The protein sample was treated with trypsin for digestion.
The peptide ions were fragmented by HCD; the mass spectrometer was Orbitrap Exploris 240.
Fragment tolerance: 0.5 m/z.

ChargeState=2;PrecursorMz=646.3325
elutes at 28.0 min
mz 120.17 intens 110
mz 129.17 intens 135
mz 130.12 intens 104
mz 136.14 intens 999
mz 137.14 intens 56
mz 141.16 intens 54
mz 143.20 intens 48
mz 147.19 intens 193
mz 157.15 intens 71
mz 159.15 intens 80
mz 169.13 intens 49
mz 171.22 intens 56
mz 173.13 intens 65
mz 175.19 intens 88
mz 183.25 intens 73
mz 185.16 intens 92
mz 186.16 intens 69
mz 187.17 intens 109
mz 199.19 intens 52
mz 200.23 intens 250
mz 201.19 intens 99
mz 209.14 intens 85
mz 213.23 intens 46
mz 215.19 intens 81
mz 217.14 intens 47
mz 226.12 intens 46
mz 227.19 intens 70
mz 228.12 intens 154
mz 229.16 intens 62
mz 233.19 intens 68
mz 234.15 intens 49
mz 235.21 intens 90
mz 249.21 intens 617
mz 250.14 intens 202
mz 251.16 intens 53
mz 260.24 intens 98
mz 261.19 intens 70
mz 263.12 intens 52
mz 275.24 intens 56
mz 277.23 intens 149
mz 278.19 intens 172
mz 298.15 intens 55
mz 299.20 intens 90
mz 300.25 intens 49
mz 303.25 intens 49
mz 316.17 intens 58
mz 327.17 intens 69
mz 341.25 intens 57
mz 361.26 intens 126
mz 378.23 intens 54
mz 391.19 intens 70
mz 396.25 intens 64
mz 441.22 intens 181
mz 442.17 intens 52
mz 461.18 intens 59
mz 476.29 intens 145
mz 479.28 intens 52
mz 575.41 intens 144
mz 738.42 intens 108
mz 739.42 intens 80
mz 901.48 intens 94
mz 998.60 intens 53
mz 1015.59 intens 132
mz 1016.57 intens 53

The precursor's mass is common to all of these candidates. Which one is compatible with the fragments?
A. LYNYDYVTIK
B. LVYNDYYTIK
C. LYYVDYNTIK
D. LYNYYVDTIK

Answer: D (LYNYYVDTIK). Match counts for b and y ions: 8 for A, 4 for B, 5 for C and 10 for D.

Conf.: high
Peaks accounted for: 147.19 y1, 260.24 y2, 361.26 y3, 476.29 y4, 575.41 y5, 738.42 y6, 901.48 y7, 1015.59 y8, 277.23 b2, 391.19 b3, 129.17 y1-H2O, 998.60 y8-NH3, 249.21 a2, 136.14 imm Y, 1016.57 y8 M+1